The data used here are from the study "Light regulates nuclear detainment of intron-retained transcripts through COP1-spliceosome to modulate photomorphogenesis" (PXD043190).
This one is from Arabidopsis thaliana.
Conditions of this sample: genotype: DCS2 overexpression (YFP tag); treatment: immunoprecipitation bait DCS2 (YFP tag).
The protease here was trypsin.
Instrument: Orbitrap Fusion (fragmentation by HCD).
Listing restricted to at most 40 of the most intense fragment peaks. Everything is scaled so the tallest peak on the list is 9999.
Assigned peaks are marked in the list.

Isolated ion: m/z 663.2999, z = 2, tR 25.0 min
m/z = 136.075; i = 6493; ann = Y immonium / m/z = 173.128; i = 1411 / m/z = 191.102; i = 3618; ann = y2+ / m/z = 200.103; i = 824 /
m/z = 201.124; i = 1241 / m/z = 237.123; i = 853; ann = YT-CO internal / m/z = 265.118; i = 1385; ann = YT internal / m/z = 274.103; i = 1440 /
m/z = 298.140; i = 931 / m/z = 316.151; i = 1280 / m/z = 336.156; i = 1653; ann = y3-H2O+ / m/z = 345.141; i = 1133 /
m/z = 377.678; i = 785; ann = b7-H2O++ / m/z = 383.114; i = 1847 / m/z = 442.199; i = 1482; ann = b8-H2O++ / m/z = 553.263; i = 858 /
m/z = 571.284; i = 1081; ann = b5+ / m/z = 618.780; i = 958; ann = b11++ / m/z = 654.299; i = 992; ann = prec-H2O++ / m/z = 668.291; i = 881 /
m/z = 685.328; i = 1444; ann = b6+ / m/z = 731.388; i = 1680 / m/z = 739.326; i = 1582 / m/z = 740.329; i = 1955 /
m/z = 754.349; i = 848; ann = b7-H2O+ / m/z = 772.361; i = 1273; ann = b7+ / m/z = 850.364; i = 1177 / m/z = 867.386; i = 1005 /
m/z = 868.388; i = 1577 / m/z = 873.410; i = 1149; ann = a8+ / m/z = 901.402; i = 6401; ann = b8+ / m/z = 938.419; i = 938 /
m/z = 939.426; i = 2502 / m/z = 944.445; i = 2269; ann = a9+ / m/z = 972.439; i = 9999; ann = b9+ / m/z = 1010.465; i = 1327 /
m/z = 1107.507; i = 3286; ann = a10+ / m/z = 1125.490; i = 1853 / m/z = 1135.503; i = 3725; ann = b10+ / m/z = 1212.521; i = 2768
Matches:
#1 RGEVENSEAYTA (confidence 0.99)
Elemental formula: C54H84N16O23
Calculated mass: 1324.5895 Da
Mass error: -3.2 ppm
Share of listed intensity explained: 62%
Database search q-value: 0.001
Precursor neutral mass: 1324.585 Da
Specificity: one end was not made by the enzyme